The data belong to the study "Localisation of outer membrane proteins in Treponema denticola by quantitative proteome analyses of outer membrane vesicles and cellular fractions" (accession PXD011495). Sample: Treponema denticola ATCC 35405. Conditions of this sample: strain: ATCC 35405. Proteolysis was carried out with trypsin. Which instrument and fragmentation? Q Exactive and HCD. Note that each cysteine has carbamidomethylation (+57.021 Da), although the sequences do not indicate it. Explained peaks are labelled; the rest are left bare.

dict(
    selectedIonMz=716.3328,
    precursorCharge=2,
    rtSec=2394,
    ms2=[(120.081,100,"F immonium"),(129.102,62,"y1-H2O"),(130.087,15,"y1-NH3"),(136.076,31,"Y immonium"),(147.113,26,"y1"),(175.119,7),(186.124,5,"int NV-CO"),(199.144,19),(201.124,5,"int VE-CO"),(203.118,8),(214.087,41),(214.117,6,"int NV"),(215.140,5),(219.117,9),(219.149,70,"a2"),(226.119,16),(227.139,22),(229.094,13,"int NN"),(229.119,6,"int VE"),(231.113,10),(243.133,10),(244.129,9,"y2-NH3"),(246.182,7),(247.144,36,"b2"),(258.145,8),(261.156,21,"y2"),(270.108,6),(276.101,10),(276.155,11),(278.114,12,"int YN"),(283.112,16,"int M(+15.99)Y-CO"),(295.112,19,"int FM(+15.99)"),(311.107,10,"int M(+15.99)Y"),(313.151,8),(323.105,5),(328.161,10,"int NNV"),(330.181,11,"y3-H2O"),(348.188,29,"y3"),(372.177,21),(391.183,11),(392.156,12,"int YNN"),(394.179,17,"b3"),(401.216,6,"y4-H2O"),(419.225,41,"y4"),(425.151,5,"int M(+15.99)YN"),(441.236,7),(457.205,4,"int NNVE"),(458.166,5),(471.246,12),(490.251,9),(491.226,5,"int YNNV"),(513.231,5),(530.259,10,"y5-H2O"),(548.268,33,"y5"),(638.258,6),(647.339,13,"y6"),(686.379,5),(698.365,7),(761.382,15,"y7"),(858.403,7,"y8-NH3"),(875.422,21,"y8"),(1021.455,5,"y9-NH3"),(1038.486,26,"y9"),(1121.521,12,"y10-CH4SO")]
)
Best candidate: VFM(+15.99)YNNVEASNK
Est. probability: 99%
Theoretical neutral mass: 1430.6500 Da; Precursor mass error: +0.7 ppm; Cleavages seen: 10 of 11; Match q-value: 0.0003; Source protein: Lipoprotein (TDE_0186, Q73RA5); Order not shown by the fragments: V1-F2